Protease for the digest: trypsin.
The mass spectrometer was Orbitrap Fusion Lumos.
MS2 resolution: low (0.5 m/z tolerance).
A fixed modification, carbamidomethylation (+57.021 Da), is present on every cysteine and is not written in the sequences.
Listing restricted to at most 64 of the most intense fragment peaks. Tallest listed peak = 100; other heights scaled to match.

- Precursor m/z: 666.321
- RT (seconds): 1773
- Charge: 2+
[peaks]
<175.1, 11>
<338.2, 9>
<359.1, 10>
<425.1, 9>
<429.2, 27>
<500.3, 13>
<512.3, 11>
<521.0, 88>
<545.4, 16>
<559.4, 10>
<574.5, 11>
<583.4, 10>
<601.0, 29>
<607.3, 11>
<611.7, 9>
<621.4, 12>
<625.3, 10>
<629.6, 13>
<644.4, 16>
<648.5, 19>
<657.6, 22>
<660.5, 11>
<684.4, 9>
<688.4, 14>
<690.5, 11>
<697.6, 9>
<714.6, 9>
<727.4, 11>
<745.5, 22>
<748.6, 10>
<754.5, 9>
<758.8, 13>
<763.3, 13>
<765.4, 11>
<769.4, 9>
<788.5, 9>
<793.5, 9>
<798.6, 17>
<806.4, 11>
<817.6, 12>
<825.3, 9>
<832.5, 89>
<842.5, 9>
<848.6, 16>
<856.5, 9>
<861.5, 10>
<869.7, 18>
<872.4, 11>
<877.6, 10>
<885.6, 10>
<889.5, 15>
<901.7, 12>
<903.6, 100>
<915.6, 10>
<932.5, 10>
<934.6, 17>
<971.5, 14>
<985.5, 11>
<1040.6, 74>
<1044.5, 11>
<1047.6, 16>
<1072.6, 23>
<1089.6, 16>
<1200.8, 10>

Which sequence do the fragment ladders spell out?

A precursor at m/z 666.321 with charge 2+ means a neutral mass of 1330.627 Da.

y series read C-terminus first; origin at water plus a proton (19.018):
y1 175.1: +156.1 = R
y(n) 545.4: +370.3 = a gap that this step does not resolve
y(n) 644.4: +99.0 = V
y(n) 745.5: +101.1 = T
y(n) 832.5: +87.0 = S
y(n) 903.6: +71.1 = A
y(n) 1040.6: +137.0 = H
y(n) 1200.8: +160.2 = C(+57.02)
End of the y ladder to MH+: 130.8 = M

The b series goes from the N-terminus, and its starting value is a proton (1.007):
b(n) 429.2: +428.2 = a gap that this step does not resolve
b(n) 500.3: +71.1 = A
b(n) 688.4: +188.1 = a gap, perhaps G + M, or S + T
b(n) 1044.5: +356.1 = a gap that this step does not resolve
End of the b ladder to MH+ - H2O: 269.1 = a gap, perhaps L/I + R

The complement of y 545.4 lies 257.3 from b 1044.5: a gap, perhaps A + W, or C(+57.02) + P, or E + K/Q, or R + T
The complement of y 175.1 lies 113.0 from b 1044.5: L/I

Partial sequence: MCHASTV{257.3}LR. L is written for L/I.

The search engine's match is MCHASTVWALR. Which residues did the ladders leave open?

WA accounts for the 257.3 gap (calc. 257.116).
Total: 1330.627 Da calculated, 1330.627 Da from the precursor.

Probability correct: 0.99
Fragment annotation: y8 (903.6), y7 (832.5), y9++ (521.0), y9 (1040.6), y10++ (601.0), b3 (429.2), y6 (745.5), precursor-H2O++ (657.6), y5 (644.4), y4 (545.4), b6 (688.4), b4 (500.3), y1 (175.1), b9 (1044.5), y8-H2O (885.6), y10 (1200.8), b7-H2O (769.4)